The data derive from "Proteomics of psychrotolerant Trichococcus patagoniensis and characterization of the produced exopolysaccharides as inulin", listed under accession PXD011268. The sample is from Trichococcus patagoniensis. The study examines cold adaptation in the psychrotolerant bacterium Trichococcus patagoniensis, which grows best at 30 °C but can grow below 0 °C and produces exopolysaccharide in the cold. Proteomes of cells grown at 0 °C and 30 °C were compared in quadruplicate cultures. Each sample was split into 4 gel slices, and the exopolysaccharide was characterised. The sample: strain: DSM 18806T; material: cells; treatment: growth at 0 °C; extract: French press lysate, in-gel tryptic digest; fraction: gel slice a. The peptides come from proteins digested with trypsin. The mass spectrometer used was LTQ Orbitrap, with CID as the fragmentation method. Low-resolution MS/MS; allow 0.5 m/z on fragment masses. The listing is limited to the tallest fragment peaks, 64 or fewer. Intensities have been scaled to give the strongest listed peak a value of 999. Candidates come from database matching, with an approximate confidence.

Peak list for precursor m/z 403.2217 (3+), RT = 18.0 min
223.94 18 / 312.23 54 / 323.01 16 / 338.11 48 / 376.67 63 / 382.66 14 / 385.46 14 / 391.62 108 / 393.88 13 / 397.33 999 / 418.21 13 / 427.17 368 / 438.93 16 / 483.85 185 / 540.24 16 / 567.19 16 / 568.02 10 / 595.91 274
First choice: QLLTEREYR - near certain
PTMs: none | Formula: C52H86N16O17 | Theoretical neutral mass: 1206.6357 Da | Matched intensity: 74% | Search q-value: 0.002 | Source protein: DNA-directed RNA polymerase subunit beta' (rpoC, A0A2T5IJC0) | Position in protein: 148-156 | Protein's organism: Trichococcus patagoniensis | Precursor neutral mass: 1206.643 Da
Peak labels: y4^2+ at 312.23 | y5^2+ at 376.67 | y6^2+ at 427.17 | y7^2+ at 483.85 | precursor-H2O^3+ at 397.33